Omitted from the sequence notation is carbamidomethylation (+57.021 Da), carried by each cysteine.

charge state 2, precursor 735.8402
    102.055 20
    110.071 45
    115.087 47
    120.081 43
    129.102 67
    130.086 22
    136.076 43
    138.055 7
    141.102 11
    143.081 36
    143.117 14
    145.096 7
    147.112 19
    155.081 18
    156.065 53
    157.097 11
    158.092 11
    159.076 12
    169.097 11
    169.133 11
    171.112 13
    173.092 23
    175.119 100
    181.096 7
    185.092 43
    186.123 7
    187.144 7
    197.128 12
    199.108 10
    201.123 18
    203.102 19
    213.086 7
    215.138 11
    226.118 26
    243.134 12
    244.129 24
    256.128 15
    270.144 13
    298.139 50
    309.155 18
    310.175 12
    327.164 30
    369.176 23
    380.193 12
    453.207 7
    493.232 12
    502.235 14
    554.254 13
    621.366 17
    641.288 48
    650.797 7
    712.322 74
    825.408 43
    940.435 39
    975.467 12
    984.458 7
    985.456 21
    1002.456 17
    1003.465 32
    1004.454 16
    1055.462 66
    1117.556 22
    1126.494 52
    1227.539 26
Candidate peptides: {"AATTADDLASTYDR": "99%"}
Mods: none | Chemical formula: C60H95N17O26 | Precursor error: +1.7 ppm | From protein: methionine--tRNA ligase (PTTT1_LOCUS54507, A0A8J9XDI1) | Species: Phaeodactylum tricornutum | Order not shown by the fragments: Y12-D13
Ions assigned:
    102.055 20 ?
    110.071 45 ?
    115.087 47 a2+
    120.081 43 ?
    129.102 67 ?
    130.086 22 ?
    136.076 43 imm. Y
    138.055 7 ?
    141.102 11 ?
    143.081 36 b2+
    143.117 14 ?
    145.096 7 AT-CO internal
    147.112 19 ?
    155.081 18 AT-H2O internal
    156.065 53 ?
    157.097 11 ?
    158.092 11 y1-NH3+
    159.076 12 AS internal
    169.097 11 ?
    169.133 11 ?
    171.112 13 ?
    173.092 23 AT internal
    175.119 100 y1+
    181.096 7 ?
    185.092 43 TT-H2O internal
    186.123 7 ?
    187.144 7 ?
    197.128 12 ?
    199.108 10 ?
    201.123 18 ?
    203.102 19 TT internal
    213.086 7 ?
    215.138 11 ?
    226.118 26 b3-H2O+
    243.134 12 ?
    244.129 24 b3+
    256.128 15 ?
    270.144 13 ?
    298.139 50 ?
    309.155 18 ?
    310.175 12 ?
    327.164 30 b4-H2O+
    369.176 23 ?
    380.193 12 ?
    453.207 7 y3+
    493.232 12 ?
    502.235 14 ?
    554.254 13 y4+
    621.366 17 ?
    641.288 48 y5+
    650.797 7 ?
    712.322 74 y6+
    825.408 43 y7+
    940.435 39 y8+
    975.467 12 ?
    984.458 7 ?
    985.456 21 ?
    1002.456 17 ?
    1003.465 32 ?
    1004.454 16 ?
    1055.462 66 y9+
    1117.556 22 ?
    1126.494 52 y10+
    1227.539 26 y11+

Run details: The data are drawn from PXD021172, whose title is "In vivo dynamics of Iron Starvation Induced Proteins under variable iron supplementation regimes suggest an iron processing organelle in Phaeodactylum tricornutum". Taxon: Phaeodactylum tricornutum. Conditions of this sample: material: cells. The protease here was trypsin. The data come from Q Exactive Plus.